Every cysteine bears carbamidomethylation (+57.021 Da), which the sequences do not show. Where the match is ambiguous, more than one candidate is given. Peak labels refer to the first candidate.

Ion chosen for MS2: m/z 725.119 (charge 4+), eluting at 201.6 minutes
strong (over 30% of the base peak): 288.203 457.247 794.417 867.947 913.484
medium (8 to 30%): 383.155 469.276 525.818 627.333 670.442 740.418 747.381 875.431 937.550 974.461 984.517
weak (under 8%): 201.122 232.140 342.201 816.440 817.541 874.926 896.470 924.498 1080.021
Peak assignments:
mz,ion
816.440,y(6)
913.484,y(7) +P
457.247,y(7)++
984.517,y(8) +A
974.461,y(16)++
342.201,b(3) +IVE
627.333,b(6) +IGD
740.418,b(7) +L
896.470,y(7)-NH3
Best hit: IVEIGDLPLYNEDIEAEAPPETWKR
Probability: 90%
PTMs: none | Chemical formula: C131H201N31O43 | Calculated monoisotopic mass: 2896.4495 Da | Matched intensity: 44% | Bond coverage: 7 of 24 | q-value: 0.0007 | Observed mass: 2896.447 Da

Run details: The sample material stems from Pseudomonas putida KT2440. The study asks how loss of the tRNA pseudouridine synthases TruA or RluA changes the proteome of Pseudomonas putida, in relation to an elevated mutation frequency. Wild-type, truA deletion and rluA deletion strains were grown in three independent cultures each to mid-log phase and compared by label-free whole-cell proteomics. Experimental condition: strain: PaW85 (KT2440 isogenic); material: whole cells; genotype: rluA deletion; medium: M9 glucose + casamino acids; time: mid-log phase. Proteins were proteolysed with trypsin. The instrument in this experiment was LTQ Orbitrap XL.